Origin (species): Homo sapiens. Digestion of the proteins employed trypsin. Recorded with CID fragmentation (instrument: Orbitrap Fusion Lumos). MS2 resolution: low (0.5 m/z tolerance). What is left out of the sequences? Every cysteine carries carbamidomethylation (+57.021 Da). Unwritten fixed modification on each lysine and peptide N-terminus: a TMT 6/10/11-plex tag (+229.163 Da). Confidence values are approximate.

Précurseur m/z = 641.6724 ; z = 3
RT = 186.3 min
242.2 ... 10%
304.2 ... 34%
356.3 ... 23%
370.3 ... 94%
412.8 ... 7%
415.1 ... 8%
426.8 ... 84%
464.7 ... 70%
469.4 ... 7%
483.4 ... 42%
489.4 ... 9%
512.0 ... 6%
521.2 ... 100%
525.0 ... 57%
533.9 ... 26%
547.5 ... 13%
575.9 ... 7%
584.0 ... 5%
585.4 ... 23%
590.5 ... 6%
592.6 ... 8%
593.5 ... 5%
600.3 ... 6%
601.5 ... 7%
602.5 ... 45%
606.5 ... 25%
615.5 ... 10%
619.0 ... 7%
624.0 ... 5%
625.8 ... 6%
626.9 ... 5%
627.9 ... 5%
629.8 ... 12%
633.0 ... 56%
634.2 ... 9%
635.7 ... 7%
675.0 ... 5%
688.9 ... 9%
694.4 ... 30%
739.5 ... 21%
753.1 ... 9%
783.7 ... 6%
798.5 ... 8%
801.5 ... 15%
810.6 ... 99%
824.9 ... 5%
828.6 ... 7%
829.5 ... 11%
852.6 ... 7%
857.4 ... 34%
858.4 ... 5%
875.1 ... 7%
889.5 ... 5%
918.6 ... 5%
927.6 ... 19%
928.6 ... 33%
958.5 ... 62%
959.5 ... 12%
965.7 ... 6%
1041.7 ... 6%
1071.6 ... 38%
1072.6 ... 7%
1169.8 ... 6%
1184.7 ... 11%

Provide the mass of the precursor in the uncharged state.
Using (m/z − 1.00728) × 3, the mass is 1921.995 Da.

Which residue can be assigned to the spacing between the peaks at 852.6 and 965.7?
The residue mass of leucine or isoleucine (L/I) is 113.1, which matches the gap of 113.1.

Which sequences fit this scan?
CVLHLLTYFQDER, 99%

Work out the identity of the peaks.
ion	m/z
y2+	304.2
b4++	370.3
b5++	426.8
b6++	483.4
b2+	489.4
b7-H2O++	525.0
b7++	533.9
y4+	547.5
y9-H2O++	584.0
b3-NH3+	585.4
b3+	602.5
b8-H2O++	606.5
b8++	615.5
b9++	688.9
y5+	694.4
b4+	739.5
b10++	753.1
b11-H2O++	801.5
b11++	810.6
b5+	852.6
y6+	857.4
y6+ iso1	858.4
b12++	875.1
y7+	958.5
y7+ iso1	959.5
b6+	965.7
y8+	1071.6
y8+ iso1	1072.6
y9+	1184.7

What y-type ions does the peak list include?
y2, y4, y5, y6, y7, y8 and y9.

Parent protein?
Nucleoporin NUP188 (NUP188, Q5SRE5), residues 139 to 151.

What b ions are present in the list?
b2, b3, b4, b5, b6, b7, b8, b9, b10, b11 and b12.

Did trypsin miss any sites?
Missed cleavages: none.